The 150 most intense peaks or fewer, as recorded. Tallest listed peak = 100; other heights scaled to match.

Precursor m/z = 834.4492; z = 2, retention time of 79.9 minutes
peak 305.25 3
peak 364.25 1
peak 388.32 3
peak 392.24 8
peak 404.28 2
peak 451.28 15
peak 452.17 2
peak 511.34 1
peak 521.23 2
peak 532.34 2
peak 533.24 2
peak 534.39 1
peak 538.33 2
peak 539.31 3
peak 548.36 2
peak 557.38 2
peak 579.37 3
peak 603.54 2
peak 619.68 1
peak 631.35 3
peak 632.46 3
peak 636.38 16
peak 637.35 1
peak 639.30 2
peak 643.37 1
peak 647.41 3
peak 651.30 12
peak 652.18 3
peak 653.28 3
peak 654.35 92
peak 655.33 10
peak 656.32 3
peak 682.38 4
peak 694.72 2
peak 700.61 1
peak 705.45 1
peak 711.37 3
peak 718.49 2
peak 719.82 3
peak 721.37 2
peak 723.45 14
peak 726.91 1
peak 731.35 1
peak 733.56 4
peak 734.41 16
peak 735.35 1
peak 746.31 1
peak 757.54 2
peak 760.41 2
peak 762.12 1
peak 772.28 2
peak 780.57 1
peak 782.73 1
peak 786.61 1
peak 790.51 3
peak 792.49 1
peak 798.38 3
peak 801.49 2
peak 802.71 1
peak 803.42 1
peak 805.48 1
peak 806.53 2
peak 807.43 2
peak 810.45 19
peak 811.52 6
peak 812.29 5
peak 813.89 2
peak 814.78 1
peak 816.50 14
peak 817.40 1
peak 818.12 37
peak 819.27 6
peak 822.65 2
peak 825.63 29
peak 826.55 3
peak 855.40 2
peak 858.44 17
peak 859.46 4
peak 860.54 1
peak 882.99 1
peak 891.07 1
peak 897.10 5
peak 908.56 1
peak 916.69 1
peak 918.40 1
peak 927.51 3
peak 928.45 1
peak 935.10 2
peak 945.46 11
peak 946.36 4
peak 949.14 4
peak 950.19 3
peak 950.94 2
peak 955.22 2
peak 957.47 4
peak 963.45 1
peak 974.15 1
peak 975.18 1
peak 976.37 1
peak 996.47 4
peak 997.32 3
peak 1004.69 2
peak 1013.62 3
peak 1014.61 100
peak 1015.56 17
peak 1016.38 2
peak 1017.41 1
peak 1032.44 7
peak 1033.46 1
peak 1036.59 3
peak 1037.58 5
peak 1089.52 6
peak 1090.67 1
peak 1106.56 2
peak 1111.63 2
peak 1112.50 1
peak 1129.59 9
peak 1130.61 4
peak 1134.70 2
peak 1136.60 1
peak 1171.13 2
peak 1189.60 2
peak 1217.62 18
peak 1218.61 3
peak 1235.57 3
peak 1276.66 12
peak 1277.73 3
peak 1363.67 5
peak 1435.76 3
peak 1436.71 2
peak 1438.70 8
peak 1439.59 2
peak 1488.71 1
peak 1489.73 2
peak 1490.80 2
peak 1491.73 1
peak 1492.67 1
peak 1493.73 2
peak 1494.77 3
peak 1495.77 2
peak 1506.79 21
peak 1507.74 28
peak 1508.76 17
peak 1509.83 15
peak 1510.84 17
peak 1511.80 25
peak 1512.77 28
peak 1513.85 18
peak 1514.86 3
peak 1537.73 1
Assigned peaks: 392.24 b1 | 451.28 y1 | 452.17 y1 13C | 539.31 b2 | 579.37 y2 | 636.38 y3 or b3-H2O | 654.35 b3 | 655.33 b3 13C | 711.37 b4 | 723.45 y4 | 810.45 y5 | 811.52 y5 13C | 825.63 precursor-H2O++ | 858.44 b5 | 859.46 b5 13C | 927.51 b6-H2O | 928.45 b6-H2O 13C | 945.46 b6 | 946.36 b6 13C | 957.47 y6 | 996.47 y7-H2O | 997.32 y7-H2O 13C | 1014.61 y7 | 1015.56 y7 13C | 1032.44 b7 | 1033.46 b7 13C | 1089.52 b8 | 1090.67 b8 13C | 1111.63 y8-H2O | 1112.50 y8-H2O 13C | 1129.59 y8 | 1130.61 y8 13C | 1217.62 b9 | 1218.61 b9 13C | 1276.66 y9 | 1277.73 y9 13C
First choice: [TMTpro]-SFDGFSSGQK[TMTpro]
Confidence: 0.99
Modified residues: a TMTpro tag on the N-terminus and a TMTpro tag on K10 | Elemental formula: C62[13C]14H116N14[15N]4O23 | Calculated monoisotopic mass: 1666.8812 Da | Intensity explained: 50% | Bond coverage: 9 of 9 | Protein: Heme-binding protein 2 (Hebp2, A6JPA3) | Taxon: Rattus norvegicus | Precursor neutral mass: 1666.884 Da | Stretches of unproven order: none

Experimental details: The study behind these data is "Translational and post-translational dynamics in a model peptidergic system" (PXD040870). Origin (species): Rattus norvegicus. Experimental condition: strain: Sprague Dawley; material: supraoptic nucleus (neuronal cell bodies); group: treatments mixed within TMT plex: control and 48 h water deprivation; fraction: 13. Proteins were cut into peptides with trypsin. Instrument and fragmentation method: Orbitrap Fusion Lumos, CID. Fragment masses are of low resolution, good to about 0.5 m/z.